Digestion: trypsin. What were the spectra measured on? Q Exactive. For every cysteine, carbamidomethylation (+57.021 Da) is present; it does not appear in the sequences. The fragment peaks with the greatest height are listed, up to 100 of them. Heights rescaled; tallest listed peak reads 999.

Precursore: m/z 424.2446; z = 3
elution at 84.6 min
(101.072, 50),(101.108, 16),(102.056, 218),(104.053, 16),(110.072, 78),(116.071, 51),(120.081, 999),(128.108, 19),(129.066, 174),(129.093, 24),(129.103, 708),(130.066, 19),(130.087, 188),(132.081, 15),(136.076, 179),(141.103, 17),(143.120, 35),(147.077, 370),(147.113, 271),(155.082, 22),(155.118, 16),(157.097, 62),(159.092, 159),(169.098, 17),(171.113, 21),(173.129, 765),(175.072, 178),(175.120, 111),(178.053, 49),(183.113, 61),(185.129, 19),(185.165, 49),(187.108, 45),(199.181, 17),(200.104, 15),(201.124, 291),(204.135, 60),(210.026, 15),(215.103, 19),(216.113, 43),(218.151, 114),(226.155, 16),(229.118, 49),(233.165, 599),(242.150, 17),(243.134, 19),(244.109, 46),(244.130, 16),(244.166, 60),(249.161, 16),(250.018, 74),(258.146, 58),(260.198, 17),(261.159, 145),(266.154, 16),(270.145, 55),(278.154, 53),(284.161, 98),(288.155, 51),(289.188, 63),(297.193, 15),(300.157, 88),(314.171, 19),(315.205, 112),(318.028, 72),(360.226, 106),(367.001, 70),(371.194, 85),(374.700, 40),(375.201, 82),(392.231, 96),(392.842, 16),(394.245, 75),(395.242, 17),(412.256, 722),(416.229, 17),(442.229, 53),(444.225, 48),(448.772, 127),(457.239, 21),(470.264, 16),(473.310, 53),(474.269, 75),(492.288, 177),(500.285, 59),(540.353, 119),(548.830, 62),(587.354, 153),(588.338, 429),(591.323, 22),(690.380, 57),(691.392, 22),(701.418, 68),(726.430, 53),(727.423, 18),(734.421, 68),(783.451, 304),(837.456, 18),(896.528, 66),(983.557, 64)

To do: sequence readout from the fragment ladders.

The precursor is at m/z 424.2446, its charge is 3+, and its neutral mass is 1269.712 Da.

y series (read from the C-terminus; start 19.018, water plus a proton):
y1 147.113: +128.095 = K
y2 218.151: +71.038 = A
y3 315.205: +97.054 = P
y4 412.256: +97.051 = P
y5 540.353: +128.097 = K
y6 726.430: +186.077 = W
y7 783.451: +57.021 = G
y8 896.528: +113.077 = L/I
y9 983.557: +87.029 = S
From the end of the y ladder to the whole peptide (MH+): 287.16 = a gap (residues unknown)

b ions, from the N-terminus, starting at a proton (1.007):
b2 175.072: +174.065 = a mass that would fit S + S
b3 288.155: +113.083 = L/I

Sequence with mass gaps: (174.065 Da)LSLGWKPPAK. Read L as L or I.

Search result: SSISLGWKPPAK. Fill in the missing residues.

174.065 = SS (calculated 174.064)
Its calculated mass is 1269.708 Da, and the precursor gives 1269.712.

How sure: 99%
Assigned peaks:
147.113,y1
218.151,y2
315.205,y3
412.256,y4
540.353,y5
726.430,y6
783.451,y7
392.231,y7(2+)
896.528,y8
448.772,y8(2+)
983.557,y9
492.288,y9(2+)
548.830,y10(2+)
175.072,b2
288.155,b3
129.103,y1-H2O
130.087,y1-NH3
201.124,y2-NH3
297.193,y3-H2O
394.245,y4-H2O
270.145,b3-H2O
470.264,b5-H2O
147.077,a2
258.146,int(SLG)
444.225,int(SLGW)
101.108,K immonium
159.092,W immonium